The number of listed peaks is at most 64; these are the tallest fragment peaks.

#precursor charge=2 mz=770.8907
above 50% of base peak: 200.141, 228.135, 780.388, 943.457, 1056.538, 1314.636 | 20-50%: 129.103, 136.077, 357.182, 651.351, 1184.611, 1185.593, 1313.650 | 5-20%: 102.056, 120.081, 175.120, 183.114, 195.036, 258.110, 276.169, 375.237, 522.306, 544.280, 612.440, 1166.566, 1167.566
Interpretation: NLEQLYEEFVTR
Confidence: firm
Calculated monoisotopic mass: 1539.7569 Da | Mass error: +6.4 ppm | Share of listed intensity explained: 79% | Bonds covered: 10 of 11 | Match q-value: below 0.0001 | Measured neutral mass: 1539.767 Da
Annotation: y(7) (943.457); a(2) (200.141); y(8) (1056.538); b(2) (228.135); y(6) (780.388); y(10) (1313.650); y(9) (1184.611); y(5) (651.351); b(3) (357.182); Y immonium (136.077); y(9)-NH3 (1167.566); F immonium (120.081); y(4) (522.306); y(2) (276.169); E immonium (102.056); y(3) (375.237); internal-EQ (258.110); y(1) (175.120)

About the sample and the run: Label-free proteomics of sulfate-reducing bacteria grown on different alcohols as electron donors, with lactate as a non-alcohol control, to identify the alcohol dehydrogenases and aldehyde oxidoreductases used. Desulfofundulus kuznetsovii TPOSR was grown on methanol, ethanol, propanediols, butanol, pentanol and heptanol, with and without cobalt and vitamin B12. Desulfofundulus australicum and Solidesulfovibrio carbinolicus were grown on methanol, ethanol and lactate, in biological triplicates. Experimental condition: material: cells; genotype: wild type; treatment: electron donor: methanol; dose: 20 mM; medium: sulfate basal medium with cobalt and vitamin B12; time: mid-exponential phase. Proteins were digested with trypsin. Spectra were recorded on Orbitrap Exploris 480 using HCD fragmentation.